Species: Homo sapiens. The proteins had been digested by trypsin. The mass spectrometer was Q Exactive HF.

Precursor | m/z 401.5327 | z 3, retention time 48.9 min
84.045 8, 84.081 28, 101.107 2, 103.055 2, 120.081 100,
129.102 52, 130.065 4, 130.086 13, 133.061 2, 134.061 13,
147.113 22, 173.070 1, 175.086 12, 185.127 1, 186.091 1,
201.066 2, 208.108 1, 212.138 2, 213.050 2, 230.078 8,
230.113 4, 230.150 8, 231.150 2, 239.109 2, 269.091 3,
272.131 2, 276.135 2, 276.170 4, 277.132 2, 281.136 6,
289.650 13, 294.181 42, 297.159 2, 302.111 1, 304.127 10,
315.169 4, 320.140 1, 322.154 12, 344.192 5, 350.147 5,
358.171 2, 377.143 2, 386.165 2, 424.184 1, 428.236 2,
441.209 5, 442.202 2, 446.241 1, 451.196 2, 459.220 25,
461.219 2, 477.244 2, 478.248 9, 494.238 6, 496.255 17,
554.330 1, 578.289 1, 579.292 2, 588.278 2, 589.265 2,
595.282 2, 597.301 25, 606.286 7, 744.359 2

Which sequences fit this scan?
TKNDFTW(ox)FK
Est. probability: 90%

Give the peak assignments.
* 84.081 = Imm-K-NH3
* 101.107 = Imm-K
* 120.081 = Imm-F
* 129.102 = y(1)-H2O
* 130.086 = y(1)-NH3
* 147.113 = y(1)
* 212.138 = b(2)-H2O
* 230.078 = internal-ND
* 230.113 = b(4)++
* 230.150 = b(2)
* 276.135 = internal-TW(ox)-CO
* 276.170 = y(2)-H2O
* 294.181 = y(2)
* 304.127 = internal-TW(ox)
* 322.154 = internal-W(ox)F-CO
* 344.192 = b(3)
* 350.147 = internal-W(ox)F
* 358.171 = internal-KND
* 377.143 = internal-NDF
* 441.209 = b(4)-H2O
* 451.196 = internal-FTW(ox)
* 459.220 = b(4)
* 496.255 = y(3)
* 578.289 = a(5)
* 579.292 = y(4)-H2O
* 588.278 = b(5)-H2O
* 589.265 = b(5)-NH3
* 597.301 = y(4)
* 606.286 = b(5)

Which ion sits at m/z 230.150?
The ion observed at m/z 230.150 is b(2). It represents the first 2 residues (TK), charge 1+.

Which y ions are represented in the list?
y1, y2, y3 and y4.

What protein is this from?
Complement factor H (CFH, P08603), residues 519 to 527.